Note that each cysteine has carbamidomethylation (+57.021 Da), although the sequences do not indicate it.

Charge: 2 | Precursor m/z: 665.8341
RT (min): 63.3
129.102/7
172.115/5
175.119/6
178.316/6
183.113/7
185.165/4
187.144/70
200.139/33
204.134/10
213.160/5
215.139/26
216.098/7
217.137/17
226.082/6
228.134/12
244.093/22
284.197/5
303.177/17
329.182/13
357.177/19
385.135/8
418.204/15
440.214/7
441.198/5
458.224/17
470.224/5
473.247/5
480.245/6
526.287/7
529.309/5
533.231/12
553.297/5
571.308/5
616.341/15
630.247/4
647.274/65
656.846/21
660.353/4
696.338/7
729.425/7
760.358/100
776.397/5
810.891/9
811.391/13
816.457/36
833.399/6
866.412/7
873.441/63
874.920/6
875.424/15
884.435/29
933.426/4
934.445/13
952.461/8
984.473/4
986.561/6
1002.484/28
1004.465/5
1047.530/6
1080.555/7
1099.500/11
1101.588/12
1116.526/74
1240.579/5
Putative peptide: TLNELLNDDAGR (confident)
Formula: C54H91N17O22 | Precursor mass error: +0.9 ppm | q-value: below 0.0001
Peak labels: [(175.119, "y1"), (303.177, "y3"), (418.204, "y4"), (533.231, "y5"), (647.274, "y6"), (760.358, "y7"), (873.441, "y8"), (1002.484, "y9"), (1116.526, "y10"), (215.139, "b2"), (329.182, "b3"), (458.224, "b4"), (571.308, "b5"), (630.247, "y6-17"), (984.473, "y9-18"), (1099.500, "y10-17"), (440.214, "b4-18"), (441.198, "b4-17"), (553.297, "b5-18"), (187.144, "a2"), (200.139, "internal-LN-28"), (216.098, "internal-NE-28"), (226.082, "internal-NE-18"), (228.134, "internal-LN"), (244.093, "internal-NE"), (357.177, "internal-LNE")]
Likely also present: QTDGISLSGPSIR [z=2] - y5 529.309, y6 616.341, y7 729.425, y8 816.457, y10 986.561, y11 1101.588

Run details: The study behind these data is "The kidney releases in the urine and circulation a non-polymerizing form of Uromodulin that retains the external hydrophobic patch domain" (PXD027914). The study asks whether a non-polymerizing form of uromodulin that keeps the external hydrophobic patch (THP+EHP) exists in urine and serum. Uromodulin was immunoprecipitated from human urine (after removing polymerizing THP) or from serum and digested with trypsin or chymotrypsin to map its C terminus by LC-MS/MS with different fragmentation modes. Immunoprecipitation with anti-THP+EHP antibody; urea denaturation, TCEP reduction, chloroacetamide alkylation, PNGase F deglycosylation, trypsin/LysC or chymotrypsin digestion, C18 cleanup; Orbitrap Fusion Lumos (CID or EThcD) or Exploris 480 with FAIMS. Recorded for this sample: organism: Homo sapiens; method: Orbitrap Fusion Lumos, trypsin digest, EThcD. Cleaved with trypsin. For these spectra the fragmentation method was HCD.